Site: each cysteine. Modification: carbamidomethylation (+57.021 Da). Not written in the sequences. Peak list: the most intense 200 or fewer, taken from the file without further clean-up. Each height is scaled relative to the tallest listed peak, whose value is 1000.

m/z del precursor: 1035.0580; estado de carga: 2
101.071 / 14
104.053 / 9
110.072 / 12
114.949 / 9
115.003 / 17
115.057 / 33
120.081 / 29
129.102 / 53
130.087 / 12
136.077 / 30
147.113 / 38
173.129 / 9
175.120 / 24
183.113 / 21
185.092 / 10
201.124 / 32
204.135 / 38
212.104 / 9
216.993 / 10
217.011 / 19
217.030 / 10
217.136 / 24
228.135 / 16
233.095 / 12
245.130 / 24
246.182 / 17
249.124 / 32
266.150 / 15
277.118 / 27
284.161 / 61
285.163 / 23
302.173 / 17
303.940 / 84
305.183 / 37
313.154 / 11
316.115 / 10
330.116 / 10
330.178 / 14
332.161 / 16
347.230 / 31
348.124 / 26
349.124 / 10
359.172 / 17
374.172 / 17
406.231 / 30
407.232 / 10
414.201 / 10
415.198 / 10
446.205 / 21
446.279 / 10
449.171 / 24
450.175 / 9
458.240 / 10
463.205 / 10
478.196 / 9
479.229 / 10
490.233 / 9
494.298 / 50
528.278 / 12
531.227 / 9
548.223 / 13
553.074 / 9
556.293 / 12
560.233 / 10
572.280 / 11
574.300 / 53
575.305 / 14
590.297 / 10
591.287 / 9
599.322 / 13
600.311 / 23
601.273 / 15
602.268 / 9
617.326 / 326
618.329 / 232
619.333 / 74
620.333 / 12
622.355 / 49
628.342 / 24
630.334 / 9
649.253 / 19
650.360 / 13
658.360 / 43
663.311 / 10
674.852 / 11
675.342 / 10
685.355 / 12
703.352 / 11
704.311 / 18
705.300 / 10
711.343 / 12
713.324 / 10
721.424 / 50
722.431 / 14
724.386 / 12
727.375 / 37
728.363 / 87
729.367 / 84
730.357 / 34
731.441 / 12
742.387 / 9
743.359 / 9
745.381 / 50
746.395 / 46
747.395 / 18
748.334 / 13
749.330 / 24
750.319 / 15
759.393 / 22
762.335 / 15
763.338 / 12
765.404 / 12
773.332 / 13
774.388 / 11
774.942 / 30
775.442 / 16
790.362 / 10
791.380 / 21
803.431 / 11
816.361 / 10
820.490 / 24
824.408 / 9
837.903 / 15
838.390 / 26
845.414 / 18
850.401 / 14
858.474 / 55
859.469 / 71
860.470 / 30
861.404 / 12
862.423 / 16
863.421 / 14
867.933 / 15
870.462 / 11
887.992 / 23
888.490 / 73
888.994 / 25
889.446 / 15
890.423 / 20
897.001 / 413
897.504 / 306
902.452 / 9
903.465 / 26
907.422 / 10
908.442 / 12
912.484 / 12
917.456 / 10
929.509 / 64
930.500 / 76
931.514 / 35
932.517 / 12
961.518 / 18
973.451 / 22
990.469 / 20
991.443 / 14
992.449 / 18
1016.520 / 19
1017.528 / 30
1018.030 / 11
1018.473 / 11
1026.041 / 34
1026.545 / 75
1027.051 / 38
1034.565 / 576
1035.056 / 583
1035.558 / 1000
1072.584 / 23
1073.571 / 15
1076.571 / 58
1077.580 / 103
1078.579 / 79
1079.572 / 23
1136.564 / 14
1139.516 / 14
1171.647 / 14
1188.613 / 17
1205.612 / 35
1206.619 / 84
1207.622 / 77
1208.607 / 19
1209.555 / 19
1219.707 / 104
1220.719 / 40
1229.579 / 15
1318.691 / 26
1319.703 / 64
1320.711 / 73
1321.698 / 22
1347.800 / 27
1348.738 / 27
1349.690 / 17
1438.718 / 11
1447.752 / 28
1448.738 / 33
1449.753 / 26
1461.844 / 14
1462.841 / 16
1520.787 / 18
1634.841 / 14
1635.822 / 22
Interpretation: FEPFSNKGQTLVVQFTVK
ID confidence: high
Elemental formula: C97H149N23O27
Calculated monoisotopic mass: 2068.0993 Da
Mass error: +1.0 ppm
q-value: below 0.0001
From protein: Calreticulin (Calr, P14211)
Location: 81-98
Protein's organism: Mus musculus
Observed mass: 2068.101 Da
Peaks accounted for: imm. Q 101.071, imm. F 120.081, y1-18 129.102, y1-17 130.087, y1 147.113, y2 246.182, a2 249.124, b2 277.118, int. SNK 330.178, int. PFS 332.161, y3 347.230, b3 374.172, int. PFSN 446.205, y4 494.298, int. PFSNK 574.300, int. PFSNK isotope 575.305, y5 622.355, b12(2+) 674.852, b6-18 704.311, y6 721.424, y6 isotope 722.431, b13(2+) 724.386, y14(2+) 774.942, y14(2+) isotope 775.442, y7 820.490, b7 850.401, y16-18(2+) 887.992, y16-17(2+) 888.490, y16-17(2+) isotope 888.994, y16(2+) 897.001, y16(2+) isotope 897.504, b16-18(2+) 903.465, y17(2+) 961.518, b9-17 1018.473, p-17(2+) 1026.545, p-17(2+) isotope 1027.051, p(2+) 1035.056, p(2+) isotope 1035.558, y11 1219.707, y11 isotope 1220.719, y12 1347.800, b13 1447.752, y13 1461.844, y13 isotope 1462.841
Probably mixed in: VTTMDAELEFAIQPNTTGK/2 at m/z 1033.51, with b2 201.124, y2 204.135, b3 302.173, y3 305.183, y4 406.231, y6 617.326, y7 745.381, y8 858.474, b8 861.404, y9 929.509, y10 1076.571, y11 1205.612

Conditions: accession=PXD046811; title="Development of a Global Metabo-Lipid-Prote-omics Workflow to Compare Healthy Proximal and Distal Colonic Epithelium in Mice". The sample analysed here came from Mus musculus. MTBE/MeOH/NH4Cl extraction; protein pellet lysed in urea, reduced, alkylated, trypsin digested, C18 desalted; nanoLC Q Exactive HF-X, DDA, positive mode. Sample conditions: genotype: wild type; health: healthy. Digested with trypsin. MS/MS on Q Exactive HF-X, fragmentation by HCD.